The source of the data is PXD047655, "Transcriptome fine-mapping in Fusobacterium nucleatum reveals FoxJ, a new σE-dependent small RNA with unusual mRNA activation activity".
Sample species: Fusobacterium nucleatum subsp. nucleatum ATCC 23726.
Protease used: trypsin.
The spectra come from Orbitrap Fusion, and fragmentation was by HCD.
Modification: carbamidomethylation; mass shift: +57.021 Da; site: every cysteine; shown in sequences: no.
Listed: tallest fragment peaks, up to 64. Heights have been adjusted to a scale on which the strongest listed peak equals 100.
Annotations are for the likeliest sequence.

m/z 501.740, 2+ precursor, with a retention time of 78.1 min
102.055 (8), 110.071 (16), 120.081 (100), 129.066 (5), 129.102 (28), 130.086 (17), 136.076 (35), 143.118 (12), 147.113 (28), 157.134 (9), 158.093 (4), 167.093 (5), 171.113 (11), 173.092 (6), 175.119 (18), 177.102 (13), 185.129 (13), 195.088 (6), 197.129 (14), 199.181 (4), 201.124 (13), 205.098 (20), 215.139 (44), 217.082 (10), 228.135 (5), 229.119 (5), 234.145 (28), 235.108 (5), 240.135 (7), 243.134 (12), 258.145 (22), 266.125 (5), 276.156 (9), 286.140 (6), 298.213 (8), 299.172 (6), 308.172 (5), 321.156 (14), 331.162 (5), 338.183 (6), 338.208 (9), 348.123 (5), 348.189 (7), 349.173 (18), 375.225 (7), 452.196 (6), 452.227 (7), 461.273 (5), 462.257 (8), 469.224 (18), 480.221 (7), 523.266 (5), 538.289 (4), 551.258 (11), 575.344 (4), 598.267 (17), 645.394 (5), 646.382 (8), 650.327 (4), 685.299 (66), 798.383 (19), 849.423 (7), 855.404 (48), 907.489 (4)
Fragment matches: 175.119 -> y1 +R, 338.183 -> y2 +Y, 469.224 -> y3 +M, 598.267 -> y4 +E, 685.299 -> y5 +S, 798.383 -> y6 +L, 855.404 -> y7 +G, 205.098 -> b2 +FG, 158.093 -> y1-NH3, 321.156 -> y2-NH3, 452.196 -> y3-NH3, 177.102 -> a2, 143.118 -> internal GL-CO, 171.113 -> internal GL, 201.124 -> internal LS, 217.082 -> internal SE, 240.135 -> internal GLS-H2O, 258.145 -> internal GLS, 348.123 -> internal SEM, 102.055 -> immonium E, 120.081 -> immonium F, 136.076 -> immonium Y
Proposed sequence: FGLSEMYR
How sure: 99%
Share of listed intensity explained: 53% | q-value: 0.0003 | From protein: Oligopeptidase F (pepF, D5REC7)